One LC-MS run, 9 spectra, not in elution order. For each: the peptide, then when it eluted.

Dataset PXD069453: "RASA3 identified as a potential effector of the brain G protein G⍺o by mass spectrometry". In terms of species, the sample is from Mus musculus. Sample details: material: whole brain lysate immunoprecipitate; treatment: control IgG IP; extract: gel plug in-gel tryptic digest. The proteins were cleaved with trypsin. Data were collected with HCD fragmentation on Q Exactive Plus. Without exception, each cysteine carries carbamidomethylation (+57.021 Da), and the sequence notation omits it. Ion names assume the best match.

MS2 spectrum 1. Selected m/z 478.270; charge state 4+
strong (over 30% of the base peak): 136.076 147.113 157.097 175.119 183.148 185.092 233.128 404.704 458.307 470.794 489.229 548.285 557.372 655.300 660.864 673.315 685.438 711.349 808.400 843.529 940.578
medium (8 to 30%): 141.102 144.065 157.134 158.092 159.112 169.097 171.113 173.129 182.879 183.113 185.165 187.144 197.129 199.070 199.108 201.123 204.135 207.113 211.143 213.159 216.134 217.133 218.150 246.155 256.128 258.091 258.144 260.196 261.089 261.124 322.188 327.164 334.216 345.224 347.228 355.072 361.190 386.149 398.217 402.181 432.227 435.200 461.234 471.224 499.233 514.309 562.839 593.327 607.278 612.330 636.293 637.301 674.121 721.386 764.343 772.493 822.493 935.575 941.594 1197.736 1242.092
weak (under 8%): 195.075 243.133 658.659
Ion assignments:
mz,ion
470.794,y9^2
147.113,y1
655.300,b7-H2O
673.315,b7
489.229,b5
940.578,y9
843.529,y8
772.493,y7
347.228,y3
260.196,y2
199.108,b2-NH3
216.134,b2
256.128,b3-NH3
514.309,y10^2
461.234,a5
471.224,b5-H2O
562.839,y11^2
Best candidate: SKGSEPSLPSPASKPISLK (0.99)
RT (min): 82.7

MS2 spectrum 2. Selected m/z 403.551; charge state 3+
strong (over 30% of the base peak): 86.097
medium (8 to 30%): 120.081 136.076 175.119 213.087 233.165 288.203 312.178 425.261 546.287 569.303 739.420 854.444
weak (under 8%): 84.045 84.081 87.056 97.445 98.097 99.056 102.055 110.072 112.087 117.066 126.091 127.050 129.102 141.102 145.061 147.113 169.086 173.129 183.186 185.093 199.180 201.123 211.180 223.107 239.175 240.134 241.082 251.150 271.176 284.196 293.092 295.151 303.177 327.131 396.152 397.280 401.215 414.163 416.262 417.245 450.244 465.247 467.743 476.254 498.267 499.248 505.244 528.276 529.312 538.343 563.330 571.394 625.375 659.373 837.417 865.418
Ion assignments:
mz,ion
86.097,immonium L/I
175.119,y1
425.261,y3
854.444,y7
739.420,y6
213.087,internal PD
312.178,y2
185.093,internal PD-CO
476.254,y8^2
240.134,b3-H2O
625.375,y5
110.072,immonium H
538.343,y4
414.163,internal PDNS
327.131,internal PDN
145.061,b2
87.056,immonium N
117.066,a2
251.150,internal LH
837.417,y7-NH3
173.129,internal SL-CO
127.050,b2-H2O
112.087,immonium R-NH3
295.151,y2-NH3
201.123,internal SL
467.743,y8-NH3^2
Best candidate: GSLPDNSILHR (0.99)
RT (min): 71.7

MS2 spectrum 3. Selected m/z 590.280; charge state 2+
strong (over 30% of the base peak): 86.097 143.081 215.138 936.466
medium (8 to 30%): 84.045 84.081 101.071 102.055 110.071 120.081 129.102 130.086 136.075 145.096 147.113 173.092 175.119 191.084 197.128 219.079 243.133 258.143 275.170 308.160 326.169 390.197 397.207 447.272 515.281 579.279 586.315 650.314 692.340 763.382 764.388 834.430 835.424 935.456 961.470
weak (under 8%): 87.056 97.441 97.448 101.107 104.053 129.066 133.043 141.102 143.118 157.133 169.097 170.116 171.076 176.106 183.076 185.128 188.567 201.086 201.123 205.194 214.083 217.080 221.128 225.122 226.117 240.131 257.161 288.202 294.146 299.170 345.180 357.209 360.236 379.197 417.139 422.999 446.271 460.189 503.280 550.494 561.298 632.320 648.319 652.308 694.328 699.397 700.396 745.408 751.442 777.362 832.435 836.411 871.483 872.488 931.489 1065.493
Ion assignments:
mz,ion
86.097,immonium L/I
191.084,a2
129.102,y1-H2O
102.055,immonium E
84.045,immonium E-H2O
147.113,y1
84.081,immonium K-NH3
219.079,b2
101.071,immonium Q
961.470,y8
390.197,y3
130.086,y1-NH3
258.143,y2-NH3
275.170,y2
632.320,y5
745.408,y6
503.280,y4
832.435,y7
104.053,immonium M
257.161,y2-H2O
101.107,immonium K
417.139,b4-H2O
Best candidate: SMESIEIDQK (0.99)
RT (min): 70.0

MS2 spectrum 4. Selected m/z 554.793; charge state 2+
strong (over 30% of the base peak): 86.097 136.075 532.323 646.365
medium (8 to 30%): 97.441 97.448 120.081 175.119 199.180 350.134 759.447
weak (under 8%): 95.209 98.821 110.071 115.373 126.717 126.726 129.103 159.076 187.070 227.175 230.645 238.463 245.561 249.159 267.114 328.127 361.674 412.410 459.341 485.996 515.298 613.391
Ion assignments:
mz,ion
136.075,immonium Y
532.323,y4
86.097,immonium L/I
646.365,y5
350.134,b3
759.447,y6
175.119,y1
120.081,immonium F
187.070,b2
515.298,y4-NH3
159.076,a2
Best candidate: ADYLNPLFR (0.99)
RT (min): 123.6

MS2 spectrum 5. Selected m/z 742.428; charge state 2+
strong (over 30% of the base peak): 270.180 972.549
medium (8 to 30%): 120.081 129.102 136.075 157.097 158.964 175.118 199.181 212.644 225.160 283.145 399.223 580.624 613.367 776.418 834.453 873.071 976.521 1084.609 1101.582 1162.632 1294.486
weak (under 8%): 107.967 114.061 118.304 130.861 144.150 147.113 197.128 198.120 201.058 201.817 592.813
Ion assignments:
mz,ion
972.549,y8
270.180,b3
1101.582,y9
776.418,y6
613.367,y5
129.102,a2
136.075,immonium Y
157.097,b2
175.118,y1
197.128,internal PV
Best candidate: GVLIEPVYPDIIR (0.99)
RT (min): 145.4

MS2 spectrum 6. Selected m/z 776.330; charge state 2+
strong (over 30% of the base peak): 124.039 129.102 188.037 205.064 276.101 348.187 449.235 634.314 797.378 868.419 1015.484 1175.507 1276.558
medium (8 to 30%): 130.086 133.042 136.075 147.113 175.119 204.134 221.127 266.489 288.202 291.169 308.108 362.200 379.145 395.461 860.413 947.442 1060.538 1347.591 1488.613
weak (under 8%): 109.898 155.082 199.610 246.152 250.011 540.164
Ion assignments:
mz,ion
205.064,b2
797.378,y8
634.314,y7
868.419,y9
449.235,y5
129.102,y1-H2O
348.187,y4
1015.484,y10
1175.507,y11
1276.558,y12
276.101,b3
204.134,y2
136.075,immonium Y
147.113,y1
1347.591,y13
379.145,internal CFA
130.086,y1-NH3
133.042,immonium C(cam)
308.108,internal CF
291.169,y3
Best candidate: GM[Oxidation]ATCFAYGQTGSGK (0.99)
RT (min): 59.1

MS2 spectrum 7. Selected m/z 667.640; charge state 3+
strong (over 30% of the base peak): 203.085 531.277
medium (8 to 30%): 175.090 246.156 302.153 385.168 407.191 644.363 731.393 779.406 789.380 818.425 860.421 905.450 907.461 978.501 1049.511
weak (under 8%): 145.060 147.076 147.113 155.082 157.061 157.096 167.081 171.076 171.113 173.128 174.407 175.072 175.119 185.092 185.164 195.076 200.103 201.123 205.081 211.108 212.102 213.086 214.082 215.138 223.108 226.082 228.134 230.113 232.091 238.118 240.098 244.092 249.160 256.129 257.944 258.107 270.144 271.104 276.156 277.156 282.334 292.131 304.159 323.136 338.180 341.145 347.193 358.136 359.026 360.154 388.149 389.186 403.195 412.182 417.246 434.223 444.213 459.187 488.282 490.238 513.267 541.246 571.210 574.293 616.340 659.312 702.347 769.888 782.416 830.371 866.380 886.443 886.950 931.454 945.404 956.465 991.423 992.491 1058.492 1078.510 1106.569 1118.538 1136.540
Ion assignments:
mz,ion
531.277,y5
203.085,b2
818.425,y8
175.090,a2
731.393,y7
905.450,y9
302.153,b3
644.363,y6
1049.511,y11
513.267,y5-H2O
201.123,internal VT
992.491,y10
147.113,y1
185.092,internal PS
214.082,internal SSG-H2O
434.223,y4
347.193,y3
157.061,internal SS-H2O
175.072,internal SS
1136.540,y12
256.129,internal PSA
173.128,internal VT-CO
238.118,internal PSA-H2O
171.113,internal AV
145.060,internal SG
147.076,internal SS-CO
167.081,internal PS-H2O
991.423,b12-H2O
232.091,internal SSG
1118.538,y12-H2O
276.156,y2
157.096,internal PS-CO
490.238,b5
Best candidate: MAVTSSSGGSSGSSSSIPSAEK (0.99)
RT (min): 55.2

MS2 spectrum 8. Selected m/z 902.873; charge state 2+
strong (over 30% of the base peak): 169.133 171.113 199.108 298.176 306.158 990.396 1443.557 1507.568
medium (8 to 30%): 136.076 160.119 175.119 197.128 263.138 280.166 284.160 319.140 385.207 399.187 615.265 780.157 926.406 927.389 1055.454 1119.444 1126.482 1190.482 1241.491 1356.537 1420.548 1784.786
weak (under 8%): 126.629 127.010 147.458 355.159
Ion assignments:
mz,ion
306.158,y2
1507.568,y13
199.108,b2
171.113,a2
298.176,b3
990.396,y8
169.133,internal PV-CO
280.166,b3-H2O
197.128,internal PV
1126.482,y10-CH4SO
926.406,y8-CH4SO
1190.482,y10
385.207,b4
1119.444,y9
399.187,internal PVSD
175.119,y1
615.265,b6
284.160,internal PVS
1356.537,y12-CH4SO
Best candidate: TPVSDDAESTSM[Oxidation]FDMR (0.98)
RT (min): 81.1

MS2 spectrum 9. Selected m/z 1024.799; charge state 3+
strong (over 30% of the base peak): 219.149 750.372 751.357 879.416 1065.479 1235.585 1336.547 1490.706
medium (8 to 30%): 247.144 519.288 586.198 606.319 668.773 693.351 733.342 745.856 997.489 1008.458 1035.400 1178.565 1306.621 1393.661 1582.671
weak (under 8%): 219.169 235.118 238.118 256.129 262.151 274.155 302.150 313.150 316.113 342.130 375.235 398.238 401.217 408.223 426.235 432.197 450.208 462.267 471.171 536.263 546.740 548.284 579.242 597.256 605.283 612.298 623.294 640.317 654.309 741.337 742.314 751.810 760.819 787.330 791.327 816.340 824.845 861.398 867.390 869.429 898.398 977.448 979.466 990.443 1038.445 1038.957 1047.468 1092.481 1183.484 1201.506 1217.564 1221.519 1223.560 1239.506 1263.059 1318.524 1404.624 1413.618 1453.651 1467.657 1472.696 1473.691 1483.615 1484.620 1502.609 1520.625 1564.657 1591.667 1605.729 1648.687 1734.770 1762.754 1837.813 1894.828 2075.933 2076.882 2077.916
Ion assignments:
mz,ion
1065.479,y11
1235.585,y13
750.372,y8
1490.706,y16
879.416,y9
219.149,a2
1008.458,y10
1582.671,b14
586.198,internal PEDED
1178.565,y12
606.319,y6
1306.621,y14
745.856,y16^2
247.144,b2
997.489,b9
693.351,y7
519.288,y5
1393.661,y15
733.342,y8-NH3
1413.618,y28^2
302.150,internal FPG
536.263,internal PGFPH
313.150,internal SQP
238.118,internal PSA-H2O
1047.468,y11-H2O
262.151,y2
450.208,internal PHSQ
1605.729,y17
235.118,internal PH
861.398,y9-H2O
426.235,internal PSAGL
1263.059,y25^2
256.129,internal PSA
375.235,y3
979.466,b9-H2O
612.298,b11^2
1734.770,y18
1217.564,y13-H2O
462.267,y4
548.284,b5
1564.657,b14-H2O
471.171,internal PEDE
623.294,internal PGFPHS
1467.657,b13
401.217,b4
990.443,y10-H2O
342.130,internal PED
1404.624,y28-H2O^2
1473.691,y16-NH3
1837.813,b17
869.429,b8
1472.696,y16-H2O
316.113,internal GEE
1894.828,b18
1038.445,y21^2
Best candidate: VFPGFPHSQPEDEDPSAGLGEEGSSGSLSR (0.99)
RT (min): 112.3